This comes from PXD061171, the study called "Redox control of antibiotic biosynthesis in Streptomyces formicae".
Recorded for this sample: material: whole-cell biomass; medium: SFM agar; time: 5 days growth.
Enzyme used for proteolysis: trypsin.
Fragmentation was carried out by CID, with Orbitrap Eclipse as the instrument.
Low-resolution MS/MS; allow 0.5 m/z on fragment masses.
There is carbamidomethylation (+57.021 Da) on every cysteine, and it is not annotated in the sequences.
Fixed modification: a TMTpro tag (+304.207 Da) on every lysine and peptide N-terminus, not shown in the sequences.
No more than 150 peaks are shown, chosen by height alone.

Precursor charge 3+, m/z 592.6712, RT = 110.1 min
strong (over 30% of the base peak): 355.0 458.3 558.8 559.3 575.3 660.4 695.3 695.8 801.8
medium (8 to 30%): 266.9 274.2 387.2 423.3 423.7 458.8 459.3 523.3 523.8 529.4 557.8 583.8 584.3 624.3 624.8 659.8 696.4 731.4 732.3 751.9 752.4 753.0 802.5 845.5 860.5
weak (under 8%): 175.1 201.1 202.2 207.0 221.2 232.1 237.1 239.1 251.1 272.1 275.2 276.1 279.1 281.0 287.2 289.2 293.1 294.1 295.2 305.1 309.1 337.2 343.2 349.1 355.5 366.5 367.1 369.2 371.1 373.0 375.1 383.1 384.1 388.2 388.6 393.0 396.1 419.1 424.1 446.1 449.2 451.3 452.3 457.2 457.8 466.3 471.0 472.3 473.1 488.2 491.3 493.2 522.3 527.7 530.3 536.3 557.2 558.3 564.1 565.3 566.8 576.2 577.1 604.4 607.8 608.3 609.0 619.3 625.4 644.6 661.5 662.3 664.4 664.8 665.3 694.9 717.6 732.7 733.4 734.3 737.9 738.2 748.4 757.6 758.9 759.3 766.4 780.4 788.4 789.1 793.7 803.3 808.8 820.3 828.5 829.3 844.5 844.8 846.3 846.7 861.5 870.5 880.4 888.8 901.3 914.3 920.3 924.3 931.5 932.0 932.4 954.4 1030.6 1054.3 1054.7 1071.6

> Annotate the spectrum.
m/z 175.1: y1
m/z 274.2: y2
m/z 387.2: y3
m/z 458.3: y4
m/z 529.4: y5
m/z 660.4: y6
m/z 731.4: y7
m/z 860.5: y8
m/z 931.5: y9
m/z 466.3: y9++
m/z 619.3: b4
m/z 732.3: b5
m/z 845.5: b6
m/z 423.3: b6++
m/z 458.8: b7++
m/z 523.8: b8++
m/z 558.8: b9++
m/z 624.8: b10++
m/z 659.8: b11++
m/z 695.8: b12++
m/z 751.9: b13++
m/z 801.8: b14++
m/z 472.3: b3-H2O
m/z 388.2: y3 iso1
m/z 530.3: y5 iso1
m/z 661.5: y6 iso1
m/z 846.3: b6 iso1

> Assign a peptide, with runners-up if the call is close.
{"AGGELIAEAMAALVR": 0.99}

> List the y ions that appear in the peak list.
y1, y2, y3, y4, y5, y6, y7, y8 and y9.